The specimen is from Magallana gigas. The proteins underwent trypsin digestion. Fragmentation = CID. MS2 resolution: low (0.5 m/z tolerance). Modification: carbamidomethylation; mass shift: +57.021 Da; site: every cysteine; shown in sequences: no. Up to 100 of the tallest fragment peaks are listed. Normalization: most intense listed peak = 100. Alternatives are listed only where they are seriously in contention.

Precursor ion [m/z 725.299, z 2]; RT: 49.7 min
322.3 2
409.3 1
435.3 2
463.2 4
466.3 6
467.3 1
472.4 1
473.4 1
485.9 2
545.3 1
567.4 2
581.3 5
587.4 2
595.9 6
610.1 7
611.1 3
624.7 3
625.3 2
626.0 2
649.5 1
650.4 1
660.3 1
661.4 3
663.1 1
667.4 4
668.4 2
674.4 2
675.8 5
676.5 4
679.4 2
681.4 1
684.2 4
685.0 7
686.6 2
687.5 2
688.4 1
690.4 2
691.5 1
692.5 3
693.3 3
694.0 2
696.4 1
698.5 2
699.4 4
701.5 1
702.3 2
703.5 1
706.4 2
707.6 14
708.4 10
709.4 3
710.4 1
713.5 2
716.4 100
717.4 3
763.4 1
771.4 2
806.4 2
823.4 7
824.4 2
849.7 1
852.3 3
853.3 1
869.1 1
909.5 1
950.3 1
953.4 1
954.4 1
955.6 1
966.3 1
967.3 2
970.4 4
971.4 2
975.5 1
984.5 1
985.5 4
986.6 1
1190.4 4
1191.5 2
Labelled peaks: y2 322.3 | b4-NH3 463.2 | y4 466.3 | y4 isotope 467.3 | y9^2 567.4 | y5 581.3 | y10^2 595.9 | y11^2 661.4 | precursor-H2O^2 716.4 | y7 823.4 | y7 isotope 824.4 | b7-NH3 852.3 | b7-NH3 isotope 853.3 | b8-NH3 967.3 | y8 970.4 | y8 isotope 971.4 | y10 1190.4 | y10 isotope 1191.5
First choice: QMGYM[Oxidation]NQDGSFR
Confidence in the match: 99%
Molecular formula: C59H88N18O21S2
Monoisotopic mass: 1448.5813 Da
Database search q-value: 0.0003
Observed mass: 1448.583 Da
Stretches of unproven order: N6-Q7, G9-S10, F11-R12